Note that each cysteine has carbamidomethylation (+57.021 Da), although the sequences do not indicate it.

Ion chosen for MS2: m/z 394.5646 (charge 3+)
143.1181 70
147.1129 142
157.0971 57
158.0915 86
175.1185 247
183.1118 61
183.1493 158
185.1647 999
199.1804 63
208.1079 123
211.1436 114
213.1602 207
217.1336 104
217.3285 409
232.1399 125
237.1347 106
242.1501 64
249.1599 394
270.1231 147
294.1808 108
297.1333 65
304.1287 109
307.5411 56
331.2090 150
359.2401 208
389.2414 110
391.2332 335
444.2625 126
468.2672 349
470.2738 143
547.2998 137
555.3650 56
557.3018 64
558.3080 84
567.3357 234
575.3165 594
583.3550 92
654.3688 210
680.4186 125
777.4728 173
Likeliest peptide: YLQPLVHVGR
Probability correct: 99%
Modified residues: none; Formula: C55H88N16O13; Theoretical neutral mass: 1180.6717 Da; Cleavages seen: 7 of 9; Measured neutral mass: 1180.672 Da
What each peak is: y1-NH3 158.0915 | y1 175.1185 | y2 232.1399 | a2 249.1599 | y3 331.2090 | y7(2+) 389.2414 | y4 468.2672 | y5 567.3357 | y6 680.4186 | y7 777.4728

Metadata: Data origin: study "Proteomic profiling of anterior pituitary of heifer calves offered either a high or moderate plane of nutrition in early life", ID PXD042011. The sample comes from Bos taurus. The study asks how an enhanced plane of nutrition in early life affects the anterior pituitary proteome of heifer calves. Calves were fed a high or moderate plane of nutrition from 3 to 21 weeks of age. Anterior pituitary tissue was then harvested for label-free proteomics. The sample: material: anterior pituitary; time: 21 weeks of age. The digesting enzyme was trypsin. Spectra were recorded on Q Exactive HF using HCD fragmentation.